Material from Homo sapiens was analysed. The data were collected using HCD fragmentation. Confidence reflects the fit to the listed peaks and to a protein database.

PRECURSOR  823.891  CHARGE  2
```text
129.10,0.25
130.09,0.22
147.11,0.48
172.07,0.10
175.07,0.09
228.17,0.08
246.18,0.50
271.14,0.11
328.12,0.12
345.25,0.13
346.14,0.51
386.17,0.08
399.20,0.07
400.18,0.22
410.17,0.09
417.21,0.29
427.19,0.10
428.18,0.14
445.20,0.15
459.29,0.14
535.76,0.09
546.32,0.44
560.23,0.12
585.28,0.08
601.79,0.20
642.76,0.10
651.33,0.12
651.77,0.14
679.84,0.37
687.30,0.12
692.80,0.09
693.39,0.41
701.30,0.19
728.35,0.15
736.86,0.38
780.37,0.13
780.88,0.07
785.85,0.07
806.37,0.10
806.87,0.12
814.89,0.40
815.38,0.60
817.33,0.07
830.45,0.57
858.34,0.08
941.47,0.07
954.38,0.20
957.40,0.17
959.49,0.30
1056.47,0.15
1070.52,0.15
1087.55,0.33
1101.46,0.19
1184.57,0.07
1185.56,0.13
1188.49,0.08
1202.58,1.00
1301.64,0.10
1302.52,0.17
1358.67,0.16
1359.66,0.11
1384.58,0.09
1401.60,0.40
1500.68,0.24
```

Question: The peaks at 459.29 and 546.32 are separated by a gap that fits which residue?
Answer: Observed difference: 87.03. Matching residue: serine (S). Residue mass: 87.03.

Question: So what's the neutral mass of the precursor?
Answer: Neutral mass: 1645.767 Da; formula: (m/z − 1.00728) × 2.

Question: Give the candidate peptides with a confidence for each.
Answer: SSNGVDQEHFSNVVK (confidence 99%)

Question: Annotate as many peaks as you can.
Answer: y_1 147.11 | y_2 246.18 | y_3 345.25 | y_4 459.29 | y_5 546.32 | y_6 693.39 | y_7 830.45 | y_8 959.49 | y_9 1087.55 | y_10 1202.58 | y_10^2 601.79 | y_11 1301.64 | y_11^2 651.33 | y_12 1358.67 | y_12^2 679.84 | y_13^2 736.86 | y_14^2 780.37 | b_2 175.07 | b_4 346.14 | b_5 445.20 | b_6 560.23 | b_8 817.33 | b_9 954.38 | b_10 1101.46 | b_11 1188.49 | b_12^2 651.77 | b_13 1401.60 | b_13^2 701.30 | b_14 1500.68 | y_1-H2O 129.10 | y_1-NH3 130.09 | y_2-H2O 228.17 | y_9-NH3 1070.52 | y_9-NH3^2 535.76 | y_10-H2O 1184.57 | y_10-NH3 1185.56 | y_13-NH3^2 728.35 | b_4-H2O 328.12 | b_5-H2O 427.19 | b_5-NH3 428.18 | b_12-H2O^2 642.76 | b_13-NH3 1384.58 | b_13-NH3^2 692.80 | a_5 417.21 | parent-H2O^2 814.89 | parent-NH3^2 815.38 | int(NG) 172.07 | int(NGV) 271.14 | int(NGVD) 386.17 | int(GVDQ) 400.18

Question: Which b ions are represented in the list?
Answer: b2, b4, b5, b6, b8, b9, b10, b11, b12, b13 and b14.

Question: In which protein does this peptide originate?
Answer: Tropomodulin-3 (TMOD3, Q9NYL9), residues 155 to 169.

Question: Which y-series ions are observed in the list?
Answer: y1, y2, y3, y4, y5, y6, y7, y8, y9, y10, y11, y12, y13 and y14.